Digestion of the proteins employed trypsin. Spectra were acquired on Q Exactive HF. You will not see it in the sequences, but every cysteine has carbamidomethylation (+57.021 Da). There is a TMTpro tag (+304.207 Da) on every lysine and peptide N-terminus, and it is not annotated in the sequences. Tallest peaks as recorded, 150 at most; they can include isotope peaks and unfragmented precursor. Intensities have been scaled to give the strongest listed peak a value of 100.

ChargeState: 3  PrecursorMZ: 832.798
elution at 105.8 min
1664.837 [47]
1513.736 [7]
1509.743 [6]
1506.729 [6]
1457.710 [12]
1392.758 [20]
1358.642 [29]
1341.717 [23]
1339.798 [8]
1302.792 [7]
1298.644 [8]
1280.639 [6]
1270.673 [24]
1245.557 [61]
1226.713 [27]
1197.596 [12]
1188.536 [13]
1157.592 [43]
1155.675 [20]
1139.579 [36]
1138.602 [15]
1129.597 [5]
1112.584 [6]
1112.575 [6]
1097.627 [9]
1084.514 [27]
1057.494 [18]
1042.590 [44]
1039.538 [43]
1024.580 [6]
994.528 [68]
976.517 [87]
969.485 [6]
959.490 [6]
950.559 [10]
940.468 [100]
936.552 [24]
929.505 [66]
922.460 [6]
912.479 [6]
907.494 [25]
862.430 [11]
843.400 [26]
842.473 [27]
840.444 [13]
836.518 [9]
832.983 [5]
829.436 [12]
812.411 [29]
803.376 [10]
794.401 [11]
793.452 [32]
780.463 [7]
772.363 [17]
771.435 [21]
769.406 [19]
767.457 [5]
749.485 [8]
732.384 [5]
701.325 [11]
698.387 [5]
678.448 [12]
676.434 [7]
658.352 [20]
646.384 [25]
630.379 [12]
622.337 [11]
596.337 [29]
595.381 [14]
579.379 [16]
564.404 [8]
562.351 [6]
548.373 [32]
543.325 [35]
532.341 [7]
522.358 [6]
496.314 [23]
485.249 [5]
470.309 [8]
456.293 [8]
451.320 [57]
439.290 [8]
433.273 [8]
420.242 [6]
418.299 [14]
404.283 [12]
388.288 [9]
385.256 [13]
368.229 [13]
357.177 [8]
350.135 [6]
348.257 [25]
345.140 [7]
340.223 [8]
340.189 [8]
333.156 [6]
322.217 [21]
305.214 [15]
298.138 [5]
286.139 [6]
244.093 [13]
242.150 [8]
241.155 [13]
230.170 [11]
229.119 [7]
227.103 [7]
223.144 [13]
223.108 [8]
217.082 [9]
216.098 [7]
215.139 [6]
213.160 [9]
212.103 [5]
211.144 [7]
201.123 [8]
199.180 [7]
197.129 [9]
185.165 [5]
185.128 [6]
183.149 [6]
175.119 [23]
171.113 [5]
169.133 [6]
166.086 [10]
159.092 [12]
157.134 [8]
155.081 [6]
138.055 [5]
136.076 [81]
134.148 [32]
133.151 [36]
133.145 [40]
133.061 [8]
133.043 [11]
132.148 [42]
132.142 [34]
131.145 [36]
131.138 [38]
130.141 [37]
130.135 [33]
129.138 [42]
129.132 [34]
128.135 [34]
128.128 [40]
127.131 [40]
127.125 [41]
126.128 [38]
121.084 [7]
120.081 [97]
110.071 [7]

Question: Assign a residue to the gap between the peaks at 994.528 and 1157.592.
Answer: The observed gap, 163.064, agrees with the residue mass of tyrosine (Y), 163.063.

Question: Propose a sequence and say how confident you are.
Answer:
  LNNFNSYLAILSALDSAPIR: confident

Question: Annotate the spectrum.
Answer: y1+ 175.12; y3+ 385.26; y4+ 456.29; y5+ 543.33; y6+ 658.35; y7+ 771.44; y8+ 842.47; y9+ 929.51; y10+ 1042.59; y11+ 1155.68; y12+ 1226.71; y13+ 1339.80; b1+ 418.30; b2+ 532.34; b3+ 646.38; b4+ 793.45; b5+ 907.49; b6+ 994.53; b7+ 1157.59; b8+ 1270.67; b9+ 1341.72; y3-NH3+ 368.23; y9-NH3+ 912.48; y10-H2O+ 1024.58; b6-H2O+ 976.52; b7-H2O+ 1139.58; a7+ 1129.60; int LA-CO 157.13; int PI-CO 183.15; int LA 185.13; int LS 201.12; int PI 211.14; int LD 229.12; immonium F 120.08; immonium Y 136.08; intact tag 305.21; tag reporter 126.13; tag reporter 127.13; tag reporter 127.13; tag reporter 128.13; tag reporter 128.14; tag reporter 129.13; tag reporter 129.14; tag reporter 130.14; tag reporter 130.14; tag reporter 131.14; tag reporter 131.15; tag reporter 132.14; tag reporter 132.15; tag reporter 133.15; tag reporter 133.15; tag reporter 134.15; immonium F isotope 121.08

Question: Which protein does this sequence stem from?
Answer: CRK SH3-binding GNRP (Rapgef1, F1M8L9), residues 1102 to 1121 (not unique: other genes encoding it, 1).

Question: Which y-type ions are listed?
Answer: y1, y3, y4, y5, y6, y7, y8, y9, y10, y11, y12 and y13.

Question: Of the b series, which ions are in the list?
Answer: b1, b2, b3, b4, b5, b6, b7, b8 and b9.